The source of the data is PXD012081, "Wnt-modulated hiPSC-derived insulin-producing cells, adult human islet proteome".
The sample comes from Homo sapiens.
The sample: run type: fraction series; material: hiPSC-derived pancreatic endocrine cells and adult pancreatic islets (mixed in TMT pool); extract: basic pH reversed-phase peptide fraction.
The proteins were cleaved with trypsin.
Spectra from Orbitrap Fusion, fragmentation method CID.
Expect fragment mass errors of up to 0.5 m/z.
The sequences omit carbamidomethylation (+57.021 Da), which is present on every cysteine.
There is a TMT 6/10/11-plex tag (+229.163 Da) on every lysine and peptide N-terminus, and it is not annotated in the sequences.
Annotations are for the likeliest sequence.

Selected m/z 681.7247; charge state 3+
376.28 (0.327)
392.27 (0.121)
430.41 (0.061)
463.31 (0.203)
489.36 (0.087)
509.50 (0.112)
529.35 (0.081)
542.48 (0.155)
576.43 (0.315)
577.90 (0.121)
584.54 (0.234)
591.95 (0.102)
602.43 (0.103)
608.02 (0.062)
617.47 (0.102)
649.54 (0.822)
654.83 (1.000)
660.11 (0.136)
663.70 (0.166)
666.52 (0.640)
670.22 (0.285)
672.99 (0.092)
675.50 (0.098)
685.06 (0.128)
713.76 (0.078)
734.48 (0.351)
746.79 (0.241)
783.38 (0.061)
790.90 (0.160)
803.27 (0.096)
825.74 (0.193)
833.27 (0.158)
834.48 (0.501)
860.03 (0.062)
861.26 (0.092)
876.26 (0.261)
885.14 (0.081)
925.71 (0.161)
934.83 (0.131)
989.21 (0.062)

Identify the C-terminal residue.
Lysine, written K.

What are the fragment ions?
ion	m/z
y(1)	376.28
b(5)^2	392.27
y(2)	463.31
b(8)^2	542.48
y(3)	576.43
b(9)^2	591.95
b(10)^2	649.54
y(4)	675.50
b(11)^2	685.06
b(12)^2	734.48
b(5)	783.38
b(13)^2	790.90
b(14)^2	834.48

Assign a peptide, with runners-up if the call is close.
GRPQDSVNVDAVISK
Reliability: confident, 99%